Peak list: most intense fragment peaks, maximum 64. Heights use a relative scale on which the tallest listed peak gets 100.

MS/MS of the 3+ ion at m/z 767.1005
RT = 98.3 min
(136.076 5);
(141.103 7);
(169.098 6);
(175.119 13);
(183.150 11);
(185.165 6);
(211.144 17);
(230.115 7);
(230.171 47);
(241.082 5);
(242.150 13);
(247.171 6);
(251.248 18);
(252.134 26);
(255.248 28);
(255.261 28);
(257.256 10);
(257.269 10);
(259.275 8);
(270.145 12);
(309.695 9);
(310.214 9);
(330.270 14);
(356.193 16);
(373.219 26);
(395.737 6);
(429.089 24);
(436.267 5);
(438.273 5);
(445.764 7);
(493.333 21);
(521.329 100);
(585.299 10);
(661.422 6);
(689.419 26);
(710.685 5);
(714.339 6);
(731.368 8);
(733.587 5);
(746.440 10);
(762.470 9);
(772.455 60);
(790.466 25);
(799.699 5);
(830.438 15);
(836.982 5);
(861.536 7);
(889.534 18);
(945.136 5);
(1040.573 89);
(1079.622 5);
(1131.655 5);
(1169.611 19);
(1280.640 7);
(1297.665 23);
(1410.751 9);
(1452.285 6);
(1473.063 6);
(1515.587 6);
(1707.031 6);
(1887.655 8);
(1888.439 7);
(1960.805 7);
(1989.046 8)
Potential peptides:
* K(tmt)YPATVIQEPLVQTEPTR [98%]
Modifications: a TMT 6/10/11-plex tag on K1 | Theoretical neutral mass: 2298.2786 Da | Error: +0.4 ppm | Explained intensity: 74% | Backbone bonds with an ion: 12 of 17 | Observed mass: 2298.280 Da | Residues whose order the peaks leave open: K1-Y2, P10-L11, Q13-E15, P16-T17
Assignments: 521.329 b2; 1040.573 y9; 772.455 b5-H2O; 230.171 whole tag; 252.134 internal PAT-H2O; 373.219 y3; 689.419 b4; 790.466 b5; 1297.665 y11; 493.333 a2; 1169.611 y10; 889.534 b6; 211.144 internal PL; 356.193 y3-NH3; 830.438 y7; 330.270 a1; 175.119 y1; 242.150 internal IQ; 270.145 internal PAT; 183.150 internal PL-CO; 585.299 y5-H2O; 1410.751 y12; 762.470 a5; 310.214 internal PLV; 309.695 b3²⁺; 731.368 y6; 861.536 a6; 230.115 internal QT; 1280.640 y11-NH3; 141.103 internal PA-CO; 661.422 a4; 714.339 y6-NH3; 395.737 b5²⁺; 169.098 internal PA; 436.267 b6-H2O²⁺; 136.076 immonium Y; 438.273 internal PLVQ

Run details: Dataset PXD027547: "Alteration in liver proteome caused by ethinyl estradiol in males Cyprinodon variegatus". The origin of the sample is Cyprinodon variegatus. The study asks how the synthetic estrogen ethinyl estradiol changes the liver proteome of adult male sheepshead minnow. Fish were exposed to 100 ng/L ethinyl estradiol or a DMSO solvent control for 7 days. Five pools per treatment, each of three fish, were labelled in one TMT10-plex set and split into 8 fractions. The sample: run type: fraction series; material: liver; sex: male; TMT mix: 5 ethinyl estradiol 100 ng/L pools and 5 solvent control (DMSO) pools; time: 7 days exposure. The enzyme used for digestion was trypsin. Spectra were acquired on LTQ Orbitrap Elite.